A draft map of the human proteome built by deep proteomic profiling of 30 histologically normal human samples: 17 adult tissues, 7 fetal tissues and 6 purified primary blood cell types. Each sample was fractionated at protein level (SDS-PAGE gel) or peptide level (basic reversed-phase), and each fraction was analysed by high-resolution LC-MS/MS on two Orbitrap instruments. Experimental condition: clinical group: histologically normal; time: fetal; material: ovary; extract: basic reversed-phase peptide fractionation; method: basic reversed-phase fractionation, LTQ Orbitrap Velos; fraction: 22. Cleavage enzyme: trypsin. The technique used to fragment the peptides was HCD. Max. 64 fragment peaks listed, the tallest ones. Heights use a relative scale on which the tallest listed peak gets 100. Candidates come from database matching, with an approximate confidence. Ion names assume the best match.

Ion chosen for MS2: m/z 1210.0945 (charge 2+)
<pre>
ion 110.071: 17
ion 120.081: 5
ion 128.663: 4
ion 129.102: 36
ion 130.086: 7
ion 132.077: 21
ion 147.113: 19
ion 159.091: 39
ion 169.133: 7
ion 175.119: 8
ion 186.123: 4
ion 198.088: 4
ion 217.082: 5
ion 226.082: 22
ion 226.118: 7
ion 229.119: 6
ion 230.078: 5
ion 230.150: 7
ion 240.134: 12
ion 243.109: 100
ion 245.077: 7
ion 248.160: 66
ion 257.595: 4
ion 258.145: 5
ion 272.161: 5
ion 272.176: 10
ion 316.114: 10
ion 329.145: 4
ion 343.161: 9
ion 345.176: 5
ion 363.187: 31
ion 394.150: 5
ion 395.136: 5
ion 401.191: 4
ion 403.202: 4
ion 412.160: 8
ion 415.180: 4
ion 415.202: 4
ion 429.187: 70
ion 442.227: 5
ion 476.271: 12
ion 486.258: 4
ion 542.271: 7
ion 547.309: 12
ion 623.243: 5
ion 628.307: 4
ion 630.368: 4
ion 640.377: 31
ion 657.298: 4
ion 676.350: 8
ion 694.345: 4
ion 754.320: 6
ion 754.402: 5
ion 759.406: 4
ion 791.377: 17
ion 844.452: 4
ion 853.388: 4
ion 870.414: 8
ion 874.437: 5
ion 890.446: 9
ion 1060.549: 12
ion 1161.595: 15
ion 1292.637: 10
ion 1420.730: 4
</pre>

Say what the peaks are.
129.102 [y1-H2O]; 130.086 [y1-NH3]; 147.113 [y1]; 159.091 [W immonium]; 217.082 [int. DT]; 226.082 [b2-NH3]; 229.119 [int. ID]; 230.078 [int. DN]; 230.150 [y2-H2O]; 240.134 [int. EK-H2O]; 243.109 [b2]; 245.077 [int. DE]; 248.160 [y2]; 258.145 [int. EK]; 272.161 [int. TGL]; 316.114 [int. DEA]; 329.145 [int. DNV]; 343.161 [int. IDN]; 345.176 [y3-H2O]; 363.187 [y3]; 401.191 [a3]; 403.202 [int. MTGL]; 412.160 [b3-NH3]; 415.180 [int. VDEA]; 429.187 [b3]; 442.227 [int. IDNV]; 476.271 [y4]; 542.271 [b4]; 547.309 [y5]; 657.298 [b5]; 676.350 [y6]; 754.320 [b6-NH3]; 791.377 [y7]; 853.388 [b7-NH3]; 870.414 [b7]; 890.446 [y8]; 1060.549 [y10]; 1161.595 [y11]; 1292.637 [y12]; 1420.730 [y13]

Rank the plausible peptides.
NQWIDNVEKMTGLVDEAIDTK
Probability correct: 99%

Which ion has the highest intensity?
That peak, m/z 243.109, is b2: the first 2 residues (NQ), charge 1+.

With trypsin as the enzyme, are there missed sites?
1 missed: after K9.

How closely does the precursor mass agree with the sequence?
Calculated m/z 1210.0941 implies an error of +0.3 ppm.

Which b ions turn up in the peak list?
b2, b3, b4, b5 and b7.